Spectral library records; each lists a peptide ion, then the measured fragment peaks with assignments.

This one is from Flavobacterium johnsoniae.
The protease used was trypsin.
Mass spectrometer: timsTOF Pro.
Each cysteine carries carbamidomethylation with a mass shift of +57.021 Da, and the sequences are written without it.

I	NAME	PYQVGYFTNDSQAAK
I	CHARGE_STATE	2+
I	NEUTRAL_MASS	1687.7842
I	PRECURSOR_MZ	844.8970
m/z	RA	assignment
233.125	18	a2
261.117	37
371.169	15	b3-H2O
389.180	342	b3
401.186	29
402.214	14
404.246	18
417.240	15	y4
425.258	12
430.224	27
448.222	11	int YQVG
460.257	21	a4
488.251	145	b4
489.237	20
494.259	16
504.273	56	y5
512.270	34
545.250	11
545.269	61	b5
597.302	14
602.345	13
602.818	13
603.262	11
619.304	16	y6
641.806	12	y12-H2O++
670.872	12
674.429	22
680.331	16
681.343	13
708.334	89	b6
710.339	24
719.810	15
763.363	11
765.314	12
773.385	13
801.488	14
801.860	12
834.394	77	y8
834.423	12
834.971	16
835.883	47	parent-H2O++
835.923	41
836.392	101	parent-NH3++
841.070	12
846.925	68
855.409	41	b7
972.596	13
981.472	134	y9
1054.531	15
1088.619	13
1097.610	21
1144.537	58	y10
1158.639	26
1158.662	32
1201.549	150	y11
1273.580	22
1300.617	76	y12
1409.661	45
1428.679	100	y13
1465.684	55
1491.731	25
1591.743	38	y14
1688.793	1000	parent
1691.823	139
END
P(correct): 99%

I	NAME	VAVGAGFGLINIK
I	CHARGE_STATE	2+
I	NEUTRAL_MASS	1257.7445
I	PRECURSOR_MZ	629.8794
m/z	RA	assignment
225.160	21
228.134	42	int IN
260.193	24	y2
270.181	33	b3
296.197	25
299.170	110	int AVGA
305.161	46
327.200	109	b4
333.156	32	int GAGF
347.206	22
353.216	38
356.183	30
356.194	33
370.248	67	a5
374.239	199	y3
376.201	25
390.176	33
398.239	134	b5
404.226	72
427.266	35
432.220	38
446.243	29
475.265	40
485.246	32
487.285	37
487.325	175	y4
500.284	33
503.259	118
511.323	40
535.819	40
557.307	30
571.339	21
574.335	71	a7
600.406	99	y5
602.327	100	b7
616.343	35
617.303	22
655.342	32
657.429	525	y6
698.388	37
715.407	55
730.385	51
744.442	21	a9
772.431	22	b9
786.455	26
804.498	291	y7
811.432	27
812.434	31
825.452	51
843.475	44
844.494	23	y8-NH3
861.519	864	y8
885.519	27	b10
932.557	298	y9
972.554	49	y10-NH3
989.580	1000	y10
989.587	46
999.563	22	b11
1088.648	619	y11
1159.669	36
1159.673	29	y12
1160.689	42
1240.740	133
1259.751	44
END
P(correct): 99%

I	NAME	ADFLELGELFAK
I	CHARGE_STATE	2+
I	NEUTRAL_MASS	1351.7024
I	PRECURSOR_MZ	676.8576
m/z	RA	assignment
225.065	27
233.163	93
235.105	22	int DF-CO
263.104	55	int DF
298.108	36
300.154	49	int ELG
334.139	429	b3
348.189	30	y3-NH3
356.214	46
365.215	109	y3
371.200	26
383.190	25
385.245	24
386.172	25
390.202	48	int FLE
392.204	35
401.148	31
401.217	82
403.232	29
405.177	22
411.191	35
418.168	46
429.219	22	b4-H2O
430.200	46
437.241	23
447.224	126	b4
463.186	79
471.243	36
475.295	26
478.300	147	y4
501.227	31
518.252	25
525.281	42
542.285	39
542.304	25
548.269	101	a5
551.568	23
560.306	76
574.319	27
576.264	289	b5
583.820	94	y10++
583.837	32
588.312	27
607.349	263	y5
618.318	42
632.357	31
643.350	22
646.335	29
661.351	51
664.367	1000	y6
665.398	29
667.856	43	parent-H2O++
777.401	26
777.448	685	y7
778.430	31
843.437	23
857.402	25	b8-H2O
888.489	42	y8-H2O
889.485	68
896.560	24
906.491	772	y8
957.488	48
983.559	30
1019.579	417	y9
END
P(correct): 99%